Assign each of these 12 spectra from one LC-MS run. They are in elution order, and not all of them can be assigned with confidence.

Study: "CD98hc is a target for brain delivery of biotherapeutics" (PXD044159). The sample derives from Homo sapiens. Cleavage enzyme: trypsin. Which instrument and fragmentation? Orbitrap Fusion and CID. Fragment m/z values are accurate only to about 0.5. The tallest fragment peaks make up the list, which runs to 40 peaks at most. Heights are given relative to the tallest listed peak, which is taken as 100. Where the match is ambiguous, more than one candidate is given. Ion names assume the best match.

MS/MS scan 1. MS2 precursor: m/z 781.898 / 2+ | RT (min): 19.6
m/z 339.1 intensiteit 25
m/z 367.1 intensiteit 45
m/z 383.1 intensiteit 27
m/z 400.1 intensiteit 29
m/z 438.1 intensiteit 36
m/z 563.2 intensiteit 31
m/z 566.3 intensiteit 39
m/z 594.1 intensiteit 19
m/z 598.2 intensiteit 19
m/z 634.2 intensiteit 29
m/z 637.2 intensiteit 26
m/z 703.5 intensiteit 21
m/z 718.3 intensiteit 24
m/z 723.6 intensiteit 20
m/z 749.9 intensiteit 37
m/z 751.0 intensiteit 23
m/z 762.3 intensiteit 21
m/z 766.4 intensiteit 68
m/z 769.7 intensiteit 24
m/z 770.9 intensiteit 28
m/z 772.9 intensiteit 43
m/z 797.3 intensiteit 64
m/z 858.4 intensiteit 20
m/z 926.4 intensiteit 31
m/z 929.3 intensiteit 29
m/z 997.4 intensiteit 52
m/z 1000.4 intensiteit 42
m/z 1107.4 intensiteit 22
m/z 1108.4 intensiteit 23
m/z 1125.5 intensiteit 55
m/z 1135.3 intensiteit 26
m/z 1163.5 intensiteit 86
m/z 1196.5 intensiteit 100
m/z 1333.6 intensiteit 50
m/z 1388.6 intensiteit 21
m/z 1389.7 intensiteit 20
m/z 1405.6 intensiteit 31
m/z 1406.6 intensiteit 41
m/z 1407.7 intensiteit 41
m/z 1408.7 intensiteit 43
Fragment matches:
400.1  y(4)+
563.2  y(5)+
634.2  y(6)+
797.3  y(7)+
926.4  y(8)+
997.4  y(9)+
1125.5  y(10)+
1196.5  y(11)+
367.1  b(1)+
438.1  b(2)+
566.3  b(3)+
637.2  b(4)+
766.4  b(5)+
929.3  b(6)+
1000.4  b(7)+
1163.5  b(8)+
1388.6  b(11)+
383.1  y(4)-NH3+
1108.4  y(10)-NH3+
339.1  a(1)+
772.9  precursor-H2O++
1389.7  b(11)+ isotope
Sequences that fit:
* [+229.1629]-HAQAQ[+0.9840]YAYPGAR, probability 99%
Chemical formula: C67[13C]4H104N19[15N]O20 | From protein: Nidogen-2 (NID2, Q14112)

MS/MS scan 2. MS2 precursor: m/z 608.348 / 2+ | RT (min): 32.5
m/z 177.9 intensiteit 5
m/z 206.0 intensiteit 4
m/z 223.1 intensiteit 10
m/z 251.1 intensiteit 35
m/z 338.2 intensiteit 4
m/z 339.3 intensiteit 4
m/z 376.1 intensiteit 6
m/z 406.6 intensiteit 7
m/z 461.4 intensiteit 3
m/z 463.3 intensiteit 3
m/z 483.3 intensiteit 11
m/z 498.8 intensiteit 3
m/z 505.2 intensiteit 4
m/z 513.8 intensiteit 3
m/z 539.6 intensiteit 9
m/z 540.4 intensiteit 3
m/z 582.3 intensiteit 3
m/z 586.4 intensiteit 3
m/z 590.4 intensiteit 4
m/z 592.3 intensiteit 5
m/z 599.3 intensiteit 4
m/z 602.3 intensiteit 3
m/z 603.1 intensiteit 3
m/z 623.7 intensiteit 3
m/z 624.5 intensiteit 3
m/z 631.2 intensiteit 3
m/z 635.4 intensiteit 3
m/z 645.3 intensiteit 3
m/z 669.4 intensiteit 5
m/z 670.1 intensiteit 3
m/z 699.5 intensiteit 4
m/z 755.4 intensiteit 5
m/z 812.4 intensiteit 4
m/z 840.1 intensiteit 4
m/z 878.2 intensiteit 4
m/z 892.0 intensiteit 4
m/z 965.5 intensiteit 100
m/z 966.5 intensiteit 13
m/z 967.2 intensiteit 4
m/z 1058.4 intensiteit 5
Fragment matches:
505.2  y(2)+
592.3  y(3)+
755.4  y(4)+
965.5  y(6)+
483.3  y(6)++
539.6  y(7)++
251.1  b(2)+
461.4  b(4)+
223.1  a(2)+
812.4  a(7)+
599.3  precursor-H2O++
966.5  y(6)+ isotope
Sequences that fit:
* HLPIYSEK[+229.1629], probability 99%
Chemical formula: C54[13C]4H91N12[15N]O15 | From protein: Myosin-11 (MYH11, P35749)

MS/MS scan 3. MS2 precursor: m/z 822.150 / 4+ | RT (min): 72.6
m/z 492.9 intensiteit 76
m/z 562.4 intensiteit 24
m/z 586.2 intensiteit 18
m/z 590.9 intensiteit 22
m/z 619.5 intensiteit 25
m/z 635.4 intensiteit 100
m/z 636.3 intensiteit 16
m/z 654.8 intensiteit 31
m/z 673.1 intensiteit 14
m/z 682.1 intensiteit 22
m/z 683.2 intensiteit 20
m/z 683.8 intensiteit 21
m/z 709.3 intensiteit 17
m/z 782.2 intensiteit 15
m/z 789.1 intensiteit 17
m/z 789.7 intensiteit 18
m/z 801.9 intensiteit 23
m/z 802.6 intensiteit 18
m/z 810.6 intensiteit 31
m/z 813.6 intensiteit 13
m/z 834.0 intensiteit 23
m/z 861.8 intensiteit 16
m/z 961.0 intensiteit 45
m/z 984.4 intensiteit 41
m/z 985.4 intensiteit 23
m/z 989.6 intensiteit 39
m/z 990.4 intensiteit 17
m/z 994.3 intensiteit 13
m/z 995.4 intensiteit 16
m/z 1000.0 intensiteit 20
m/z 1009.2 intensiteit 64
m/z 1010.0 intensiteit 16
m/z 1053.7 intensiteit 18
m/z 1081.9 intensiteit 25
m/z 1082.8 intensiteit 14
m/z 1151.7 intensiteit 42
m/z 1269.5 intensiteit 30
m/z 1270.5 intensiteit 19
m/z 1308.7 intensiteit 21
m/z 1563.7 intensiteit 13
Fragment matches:
586.2  y(6)+
984.4  y(10)+
492.9  y(10)++
1269.5  y(13)+
635.4  y(13)++
861.8  y(18)++
961.0  y(20)++
989.6  y(21)++
1053.7  y(23)++
1081.9  y(24)++
995.4  b(8)+
562.4  b(9)++
590.9  b(10)++
619.5  b(11)++
1308.7  b(12)+
654.8  b(12)++
1563.7  b(15)+
1009.2  b(20)++
1151.7  b(23)++
801.9  b(16)-H2O++
1000.0  b(20)-H2O++
810.6  b(16)++ or b(6)+
985.4  y(10)+ isotope
1270.5  y(13)+ isotope
Sequences that fit:
* [+229.1629]-GPQGLQGQQGGAGPTGPP[+15.9949]GEP[+15.9949]GDP[+15.9949]GPMGPIGSR, probability 25%
* [+229.1629]-GPQGLQGQQGGAGPTGPP[+15.9949]GEP[+15.9949]GDPGPM[+15.9949]GPIGSR, probability 10%
The peaks do not settle the modification site.

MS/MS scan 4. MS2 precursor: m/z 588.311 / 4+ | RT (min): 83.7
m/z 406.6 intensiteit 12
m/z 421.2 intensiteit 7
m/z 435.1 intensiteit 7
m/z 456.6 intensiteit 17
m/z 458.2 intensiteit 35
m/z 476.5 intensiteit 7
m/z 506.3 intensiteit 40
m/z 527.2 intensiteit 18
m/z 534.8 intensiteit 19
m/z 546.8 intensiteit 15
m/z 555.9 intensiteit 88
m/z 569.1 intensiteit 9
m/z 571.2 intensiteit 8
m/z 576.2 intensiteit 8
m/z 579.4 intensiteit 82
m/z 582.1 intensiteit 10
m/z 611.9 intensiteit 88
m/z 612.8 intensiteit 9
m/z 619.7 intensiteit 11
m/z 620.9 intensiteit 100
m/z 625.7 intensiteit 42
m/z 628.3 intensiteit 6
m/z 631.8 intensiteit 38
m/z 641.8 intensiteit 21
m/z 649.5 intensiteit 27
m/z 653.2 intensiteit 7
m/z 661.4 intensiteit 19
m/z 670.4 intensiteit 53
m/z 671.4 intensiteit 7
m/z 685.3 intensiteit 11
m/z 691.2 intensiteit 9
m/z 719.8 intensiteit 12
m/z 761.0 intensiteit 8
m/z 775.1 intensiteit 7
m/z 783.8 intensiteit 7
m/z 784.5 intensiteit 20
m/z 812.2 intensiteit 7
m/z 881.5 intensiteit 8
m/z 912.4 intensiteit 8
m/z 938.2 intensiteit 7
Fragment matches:
458.2  y(4)+
571.2  y(5)+
628.3  y(6)+
435.1  y(9)++
527.2  y(11)++
555.9  y(12)++
641.8  y(14)++
670.4  y(15)++
719.8  y(16)++
783.8  y(18)++
685.3  b(5)+
784.5  b(6)+
912.4  b(8)+
620.9  b(12)++
649.5  b(13)++
661.4  y(15)-H2O++
775.1  y(18)-H2O++
611.9  b(12)-H2O++
761.0  b(16)-H2O++
881.5  b(19)-H2O++
Sequences that fit:
* [+229.1629]-GEP[+15.9949]GVVGAVGTAGPSGPSGLPGER, probability 70%

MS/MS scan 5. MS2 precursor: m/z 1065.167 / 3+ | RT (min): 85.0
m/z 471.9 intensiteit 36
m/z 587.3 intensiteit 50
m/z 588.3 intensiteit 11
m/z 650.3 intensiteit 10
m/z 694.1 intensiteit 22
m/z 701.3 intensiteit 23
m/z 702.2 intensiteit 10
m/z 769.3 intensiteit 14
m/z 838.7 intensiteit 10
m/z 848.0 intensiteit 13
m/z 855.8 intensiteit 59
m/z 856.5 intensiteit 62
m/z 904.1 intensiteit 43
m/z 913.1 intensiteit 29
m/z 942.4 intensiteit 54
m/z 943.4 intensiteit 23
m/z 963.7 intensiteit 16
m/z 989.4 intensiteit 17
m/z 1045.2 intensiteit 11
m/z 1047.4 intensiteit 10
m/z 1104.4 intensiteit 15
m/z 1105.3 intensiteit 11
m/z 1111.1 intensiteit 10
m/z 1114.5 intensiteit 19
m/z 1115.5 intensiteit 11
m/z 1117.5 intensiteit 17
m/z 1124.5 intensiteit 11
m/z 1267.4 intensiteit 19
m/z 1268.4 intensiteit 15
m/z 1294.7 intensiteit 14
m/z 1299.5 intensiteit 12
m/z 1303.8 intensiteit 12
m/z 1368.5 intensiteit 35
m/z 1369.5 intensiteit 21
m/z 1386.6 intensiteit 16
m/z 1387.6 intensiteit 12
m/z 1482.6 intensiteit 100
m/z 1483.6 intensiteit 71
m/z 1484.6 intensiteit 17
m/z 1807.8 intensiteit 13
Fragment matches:
587.3  y(3)+
701.3  y(4)+
942.4  y(7)+
471.9  y(7)++
1114.5  y(9)+
1299.5  y(11)+
650.3  y(11)++
1386.6  y(12)+
694.1  y(12)++
855.8  y(15)++
913.1  y(16)++
963.7  y(17)++
1045.2  y(18)++
989.4  b(6)+
1104.4  b(7)+
1267.4  b(8)+
1368.5  b(9)+
1482.6  b(10)+
904.1  b(13)++
1807.8  y(16)-NH3+
1294.7  b(22)-H2O++ or y(22)-H2O++
1303.8  y(22)++ or b(22)++
588.3  y(3)+ isotope
943.4  y(7)+ isotope
1105.3  b(7)+ isotope
1115.5  y(9)+ isotope
1268.4  b(8)+ isotope
1369.5  b(9)+ isotope
1387.6  y(12)+ isotope
1483.6  b(10)+ isotope
Sequences that fit:
* [+229.1629]-NDQDTWDYTNPNLSGQGDPGSNPNK[+229.1629] via the M+1 peak, probability 80%

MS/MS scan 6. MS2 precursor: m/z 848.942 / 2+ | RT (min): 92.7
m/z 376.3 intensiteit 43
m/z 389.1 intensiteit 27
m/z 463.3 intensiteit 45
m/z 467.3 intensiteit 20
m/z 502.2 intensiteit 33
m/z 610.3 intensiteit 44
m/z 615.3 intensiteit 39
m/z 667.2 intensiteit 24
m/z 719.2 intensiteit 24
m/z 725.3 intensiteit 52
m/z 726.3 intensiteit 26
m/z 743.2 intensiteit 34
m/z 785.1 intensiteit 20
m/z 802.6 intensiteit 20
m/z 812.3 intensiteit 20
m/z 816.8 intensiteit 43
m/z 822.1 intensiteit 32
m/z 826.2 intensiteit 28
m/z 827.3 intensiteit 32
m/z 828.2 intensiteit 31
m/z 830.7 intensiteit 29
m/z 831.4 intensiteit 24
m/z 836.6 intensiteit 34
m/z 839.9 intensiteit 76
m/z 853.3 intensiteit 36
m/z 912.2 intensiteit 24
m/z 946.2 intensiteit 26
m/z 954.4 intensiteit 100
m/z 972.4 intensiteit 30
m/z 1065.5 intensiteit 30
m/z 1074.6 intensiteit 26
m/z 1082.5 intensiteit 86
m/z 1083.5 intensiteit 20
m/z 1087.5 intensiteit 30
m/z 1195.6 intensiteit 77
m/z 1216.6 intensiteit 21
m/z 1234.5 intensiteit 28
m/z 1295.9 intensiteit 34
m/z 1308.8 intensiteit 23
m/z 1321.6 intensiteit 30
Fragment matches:
376.3  y(1)+
463.3  y(2)+
610.3  y(3)+
725.3  y(4)+
853.3  y(5)+
954.4  y(6)+
1082.5  y(7)+
1195.6  y(8)+
1308.8  y(9)+
719.2  y(10)++
389.1  b(3)+
502.2  b(4)+
615.3  b(5)+
743.2  b(6)+
972.4  b(8)+
1087.5  b(9)+
1234.5  b(10)+
1321.6  b(11)+
827.3  b(7)-NH3+
1216.6  b(10)-H2O+
839.9  precursor-H2O++
726.3  y(4)+ isotope
1083.5  y(7)+ isotope
Sequences that fit:
* MQELLQTQDFSK[+229.1629], probability 99%
Chemical formula: C71[13C]4H122N17[15N]O24S | From protein: EH domain-containing protein 1 (EHD1, Q9H4M9)

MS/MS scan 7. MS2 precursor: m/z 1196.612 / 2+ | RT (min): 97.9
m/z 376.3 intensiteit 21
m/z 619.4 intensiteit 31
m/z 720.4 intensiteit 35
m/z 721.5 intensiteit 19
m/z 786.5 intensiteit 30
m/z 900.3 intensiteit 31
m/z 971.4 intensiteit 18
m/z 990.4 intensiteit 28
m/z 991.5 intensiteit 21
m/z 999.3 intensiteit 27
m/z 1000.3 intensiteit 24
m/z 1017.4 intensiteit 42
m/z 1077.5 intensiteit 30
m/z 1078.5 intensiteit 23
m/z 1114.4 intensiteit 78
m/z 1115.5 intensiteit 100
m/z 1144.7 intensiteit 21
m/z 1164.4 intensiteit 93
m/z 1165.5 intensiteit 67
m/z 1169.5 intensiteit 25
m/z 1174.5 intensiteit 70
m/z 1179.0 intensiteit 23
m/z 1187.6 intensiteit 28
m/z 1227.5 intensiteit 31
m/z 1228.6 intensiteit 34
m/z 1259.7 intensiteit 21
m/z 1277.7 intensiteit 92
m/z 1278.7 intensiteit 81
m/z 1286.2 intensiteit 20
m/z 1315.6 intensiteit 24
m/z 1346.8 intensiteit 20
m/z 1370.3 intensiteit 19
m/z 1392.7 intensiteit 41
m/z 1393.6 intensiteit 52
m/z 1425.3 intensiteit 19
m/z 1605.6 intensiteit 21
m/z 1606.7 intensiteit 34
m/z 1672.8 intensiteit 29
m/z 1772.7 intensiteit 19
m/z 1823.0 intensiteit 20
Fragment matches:
376.3  y(1)+
619.4  y(3)+
720.4  y(4)+
990.4  y(8)+
1077.5  y(9)+
1164.4  y(10)+
1277.7  y(11)+
1392.7  y(12)+
1605.6  y(14)+
1017.4  y(18)++
786.5  b(5)+
900.3  b(6)+
999.3  b(7)+
1114.4  b(8)+
1227.5  b(9)+
1772.7  b(16)+
1259.7  y(11)-H2O+
971.4  a(7)+
721.5  y(4)+ isotope
991.5  y(8)+ isotope
1078.5  y(9)+ isotope
1165.5  y(10)+ isotope
1278.7  y(11)+ isotope
Sequences that fit:
* [+229.1629]-EPNSENVDISSGGGVTGWK[+229.1629] via the M+1 peak, probability 60%
* [+229.1629]-EPNSEN[+0.9840]VDISSGGGVTGWK[+229.1629], probability 10%
The extra dalton could be deamidation or an isotope peak.

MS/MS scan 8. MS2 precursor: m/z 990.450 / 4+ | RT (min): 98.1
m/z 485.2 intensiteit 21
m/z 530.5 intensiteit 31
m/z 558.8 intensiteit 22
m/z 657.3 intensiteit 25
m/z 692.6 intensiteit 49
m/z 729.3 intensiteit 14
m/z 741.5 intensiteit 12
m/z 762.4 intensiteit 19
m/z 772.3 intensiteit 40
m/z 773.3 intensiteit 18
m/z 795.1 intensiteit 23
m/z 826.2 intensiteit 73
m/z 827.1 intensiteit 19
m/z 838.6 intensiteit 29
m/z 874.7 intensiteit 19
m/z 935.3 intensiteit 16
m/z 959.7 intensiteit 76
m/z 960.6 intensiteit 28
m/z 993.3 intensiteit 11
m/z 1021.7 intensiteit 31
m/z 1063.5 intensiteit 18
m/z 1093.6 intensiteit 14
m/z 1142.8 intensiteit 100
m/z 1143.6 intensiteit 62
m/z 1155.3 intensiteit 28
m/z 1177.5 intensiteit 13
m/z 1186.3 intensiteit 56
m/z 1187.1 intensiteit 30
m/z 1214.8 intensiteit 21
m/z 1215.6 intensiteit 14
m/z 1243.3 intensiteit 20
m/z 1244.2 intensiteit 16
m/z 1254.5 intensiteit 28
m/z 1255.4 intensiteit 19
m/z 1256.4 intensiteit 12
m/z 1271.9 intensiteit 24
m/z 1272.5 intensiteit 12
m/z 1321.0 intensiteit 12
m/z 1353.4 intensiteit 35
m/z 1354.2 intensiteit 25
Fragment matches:
485.2  y(3)+
657.3  y(5)+
772.3  y(6)+
935.3  y(7)+
1254.5  y(10)+
795.1  y(14)++
838.6  y(15)++
1021.7  y(19)++
1155.3  y(22)++
530.5  b(9)++
558.8  b(10)++
692.6  b(13)++
826.2  b(16)++
874.7  b(17)++
959.7  b(19)++
1142.8  b(23)++
1186.3  b(24)++
1214.8  b(25)++
1243.3  b(26)++
1271.9  b(27)++
1353.4  b(28)++
773.3  y(6)+ isotope
1255.4  y(10)+ isotope
Sequences that fit:
* [+229.1629]-GPQGHQGPAGPP[+15.9949]GPP[+15.9949]GPP[+15.9949]GPP[+15.9949]GVSGGGYDFGYDGDFYR, probability 35%

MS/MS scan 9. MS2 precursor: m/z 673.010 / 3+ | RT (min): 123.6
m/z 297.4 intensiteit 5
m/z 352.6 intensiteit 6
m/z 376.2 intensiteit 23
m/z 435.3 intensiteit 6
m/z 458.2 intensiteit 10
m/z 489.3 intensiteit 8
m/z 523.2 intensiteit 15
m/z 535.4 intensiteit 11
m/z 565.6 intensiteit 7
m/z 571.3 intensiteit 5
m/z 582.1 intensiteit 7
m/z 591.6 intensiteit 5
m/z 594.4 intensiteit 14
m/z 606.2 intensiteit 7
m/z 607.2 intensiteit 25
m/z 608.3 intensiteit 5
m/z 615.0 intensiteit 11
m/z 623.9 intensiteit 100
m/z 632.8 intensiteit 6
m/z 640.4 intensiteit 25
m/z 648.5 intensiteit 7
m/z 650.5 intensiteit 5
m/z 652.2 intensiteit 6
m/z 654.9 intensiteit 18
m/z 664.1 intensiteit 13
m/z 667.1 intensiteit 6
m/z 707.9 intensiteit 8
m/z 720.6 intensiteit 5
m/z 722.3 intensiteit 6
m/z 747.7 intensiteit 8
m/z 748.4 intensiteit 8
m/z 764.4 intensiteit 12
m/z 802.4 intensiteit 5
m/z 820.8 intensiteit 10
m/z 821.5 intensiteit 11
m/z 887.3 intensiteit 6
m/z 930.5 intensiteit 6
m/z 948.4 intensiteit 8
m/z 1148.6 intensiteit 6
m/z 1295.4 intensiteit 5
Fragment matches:
376.2  y(1)+
523.2  y(2)+
594.4  y(3)+
722.3  y(4)+
435.3  y(5)++
535.4  y(7)++
606.2  b(5)+
948.4  b(8)+
1148.6  b(10)+
648.5  b(11)++
747.7  b(13)++
821.5  y(12)++ or b(14)++
667.1  precursor-H2O+++
Sequences that fit:
* DPYTEQTISLFQAM[+15.9949]K[+229.1629], probability 99%
Chemical formula: C87[13C]4H142N19[15N]O29S | From protein: Plectin (PLEC, Q15149)

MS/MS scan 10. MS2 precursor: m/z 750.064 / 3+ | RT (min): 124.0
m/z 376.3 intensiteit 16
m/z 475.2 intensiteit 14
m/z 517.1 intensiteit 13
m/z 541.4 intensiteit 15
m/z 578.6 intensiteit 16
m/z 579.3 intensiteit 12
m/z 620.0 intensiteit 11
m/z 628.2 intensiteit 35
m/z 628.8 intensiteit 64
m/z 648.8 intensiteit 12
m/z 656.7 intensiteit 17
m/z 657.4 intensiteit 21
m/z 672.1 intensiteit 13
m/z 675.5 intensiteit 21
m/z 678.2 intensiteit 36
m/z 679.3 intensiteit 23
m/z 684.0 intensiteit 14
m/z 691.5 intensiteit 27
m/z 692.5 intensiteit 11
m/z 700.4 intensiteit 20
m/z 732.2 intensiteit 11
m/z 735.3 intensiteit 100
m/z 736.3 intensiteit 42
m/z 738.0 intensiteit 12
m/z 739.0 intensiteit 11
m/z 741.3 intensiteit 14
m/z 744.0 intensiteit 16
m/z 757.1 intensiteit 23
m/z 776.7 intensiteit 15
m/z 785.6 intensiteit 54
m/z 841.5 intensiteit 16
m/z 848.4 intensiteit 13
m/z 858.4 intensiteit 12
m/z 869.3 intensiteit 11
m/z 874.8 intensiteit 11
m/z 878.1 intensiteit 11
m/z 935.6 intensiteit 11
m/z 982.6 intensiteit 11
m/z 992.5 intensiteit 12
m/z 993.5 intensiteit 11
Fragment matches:
678.2  y(6)+
735.3  y(7)+
848.4  y(8)+
992.5  y(10)+
869.3  b(6)+
628.8  b(10)++
656.7  b(11)++
700.4  b(12)++
757.1  b(13)++
785.6  b(14)++
691.5  b(12)-H2O++
744.0  precursor-H2O+++
736.3  y(7)+ isotope
Sequences that fit:
* [+229.1629]-LVAQLDTEGVGSLGPGYEGR via the M+1 peak, probability 90%
Chemical formula: C95[13C]4H160N25[15N]O33 | From protein: Immunoglobulin superfamily member 8 (IGSF8, Q969P0)

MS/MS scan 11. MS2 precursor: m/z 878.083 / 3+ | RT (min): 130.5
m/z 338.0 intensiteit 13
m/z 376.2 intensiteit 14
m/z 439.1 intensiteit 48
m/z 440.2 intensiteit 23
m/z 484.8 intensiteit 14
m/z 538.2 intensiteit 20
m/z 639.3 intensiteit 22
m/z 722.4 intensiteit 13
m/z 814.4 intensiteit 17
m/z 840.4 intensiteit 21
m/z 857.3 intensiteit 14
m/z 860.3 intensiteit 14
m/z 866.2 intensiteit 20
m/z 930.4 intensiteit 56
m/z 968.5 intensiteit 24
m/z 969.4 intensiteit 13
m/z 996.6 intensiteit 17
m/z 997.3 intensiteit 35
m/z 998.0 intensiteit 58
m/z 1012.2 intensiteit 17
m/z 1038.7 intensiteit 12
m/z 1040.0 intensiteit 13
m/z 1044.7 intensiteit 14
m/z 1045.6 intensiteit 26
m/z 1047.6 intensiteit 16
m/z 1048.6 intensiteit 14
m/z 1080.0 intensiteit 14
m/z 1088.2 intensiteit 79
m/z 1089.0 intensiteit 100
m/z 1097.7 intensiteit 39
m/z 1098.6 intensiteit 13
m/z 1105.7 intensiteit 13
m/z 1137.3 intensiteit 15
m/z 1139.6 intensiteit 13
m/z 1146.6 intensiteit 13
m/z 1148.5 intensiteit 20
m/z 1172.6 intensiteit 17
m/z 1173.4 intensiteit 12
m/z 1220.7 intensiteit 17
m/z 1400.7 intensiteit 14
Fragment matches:
338.0  y(2)+
439.1  y(3)+
538.2  y(4)+
639.3  y(5)+
1089.0  y(18)++
1146.6  b(8)+
840.4  b(12)++
997.3  b(15)++
1097.7  b(17)++
1148.5  b(18)++
1080.0  y(18)-H2O++
1220.7  b(19)-H2O++
Sequences that fit:
* [+229.1629]-LIEAEDN[+0.9840]MNC[+57.0215]QMSNITVTYR, probability 50%
* [+229.1629]-LIEAEDNMN[+0.9840]C[+57.0215]QMSNITVTYR, probability 10%
* [+229.1629]-LIEAEDNMNC[+57.0215]Q[+0.9840]MSNITVTYR, probability 5%
The peaks do not settle the modification site.

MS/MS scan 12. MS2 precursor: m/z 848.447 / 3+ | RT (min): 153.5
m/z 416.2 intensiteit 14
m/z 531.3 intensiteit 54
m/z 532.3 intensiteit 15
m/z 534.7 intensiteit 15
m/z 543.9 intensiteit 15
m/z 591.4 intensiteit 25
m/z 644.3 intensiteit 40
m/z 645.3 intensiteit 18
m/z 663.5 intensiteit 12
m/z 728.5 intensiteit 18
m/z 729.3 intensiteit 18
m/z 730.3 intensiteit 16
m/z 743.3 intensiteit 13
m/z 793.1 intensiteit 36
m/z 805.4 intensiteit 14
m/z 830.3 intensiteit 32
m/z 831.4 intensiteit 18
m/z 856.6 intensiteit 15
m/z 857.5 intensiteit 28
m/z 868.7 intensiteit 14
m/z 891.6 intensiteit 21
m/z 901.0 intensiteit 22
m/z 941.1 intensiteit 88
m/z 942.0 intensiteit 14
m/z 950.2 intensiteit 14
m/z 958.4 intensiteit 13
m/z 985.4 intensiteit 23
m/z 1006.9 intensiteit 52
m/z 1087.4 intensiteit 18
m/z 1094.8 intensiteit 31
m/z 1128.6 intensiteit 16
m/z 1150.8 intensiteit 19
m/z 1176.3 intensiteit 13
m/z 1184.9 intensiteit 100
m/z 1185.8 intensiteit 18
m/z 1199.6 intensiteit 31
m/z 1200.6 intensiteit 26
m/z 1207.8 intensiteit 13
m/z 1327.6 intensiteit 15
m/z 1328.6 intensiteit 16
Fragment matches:
416.2  y(3)+
531.3  y(4)+
644.3  y(5)+
743.3  y(6)+
830.3  y(7)+
958.4  y(8)+
1087.4  y(9)+
985.4  b(6)+
1199.6  b(8)+
1327.6  b(9)+
728.5  b(10)++
793.1  b(11)++
950.2  b(14)++
1006.9  b(15)++
1184.9  b(18)++
663.5  y(11)-H2O++
891.6  b(13)-H2O++
941.1  b(14)-H2O++
543.9  b(7)++ or y(9)++
532.3  y(4)+ isotope
645.3  y(5)+ isotope
831.4  y(7)+ isotope
1200.6  b(8)+ isotope
1328.6  b(9)+ isotope
Sequences that fit:
* [+229.1629]-EQELQQTLQQEQSVLDQLR via the M+1 peak, probability 50%
* [+229.1629]-EQELQQTLQ[+0.9840]QEQSVLDQLR, probability 20%
* [+229.1629]-EQELQQTLQQ[+0.9840]EQSVLDQLR, probability 10%
* [+229.1629]-EQELQQTLQQEQ[+0.9840]SVLDQLR, probability 5%
From protein: Plectin (PLEC, Q15149)